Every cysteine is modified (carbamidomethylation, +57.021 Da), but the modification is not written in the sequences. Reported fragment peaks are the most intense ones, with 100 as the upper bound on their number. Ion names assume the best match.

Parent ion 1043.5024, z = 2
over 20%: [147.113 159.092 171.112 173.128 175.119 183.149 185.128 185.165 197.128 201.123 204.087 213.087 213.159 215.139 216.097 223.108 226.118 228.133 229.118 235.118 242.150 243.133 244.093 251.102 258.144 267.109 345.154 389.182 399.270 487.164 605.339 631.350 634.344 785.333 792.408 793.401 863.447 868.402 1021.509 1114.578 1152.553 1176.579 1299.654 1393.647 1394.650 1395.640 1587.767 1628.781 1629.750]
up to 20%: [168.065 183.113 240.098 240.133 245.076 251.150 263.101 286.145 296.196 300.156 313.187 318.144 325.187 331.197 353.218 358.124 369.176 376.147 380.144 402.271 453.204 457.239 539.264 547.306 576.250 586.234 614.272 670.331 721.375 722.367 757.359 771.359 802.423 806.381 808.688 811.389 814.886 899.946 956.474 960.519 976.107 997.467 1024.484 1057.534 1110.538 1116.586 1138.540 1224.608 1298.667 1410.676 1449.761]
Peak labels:
175.119 y1+
159.092 Imm-W
1628.781 y14+
631.350 y5+
345.154 b3+
1394.650 y12+
1176.579 y10+
997.467 b9+
806.381 y14-NH3++
757.359 y13-H2O++
960.519 y8+
814.886 y14++
Proposed peptide: SAWLPHSMSEITDQISQR 90%
Modified residues: none
Molecular formula: C89H140N26O30S
Theoretical neutral mass: 2084.9949 Da
Precursor error: -2.2 ppm
Explained intensity: 19%
Cleavages seen: 8 of 17
From protein: procollagen-proline 4-dioxygenase (G4VTC9)
Measured neutral mass: 2084.990 Da
Order taken from the database: S1-W3, P5-H6, S7-M8, I11-D13, Q14-Q17

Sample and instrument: Origin (species): Schistosoma mansoni. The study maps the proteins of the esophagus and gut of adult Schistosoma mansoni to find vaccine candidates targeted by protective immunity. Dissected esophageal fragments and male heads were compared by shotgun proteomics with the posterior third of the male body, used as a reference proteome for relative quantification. The sample: material: male posterior third (back end); time: adult, 45 days after mouse infection; sex: male. The sample was digested using trypsin.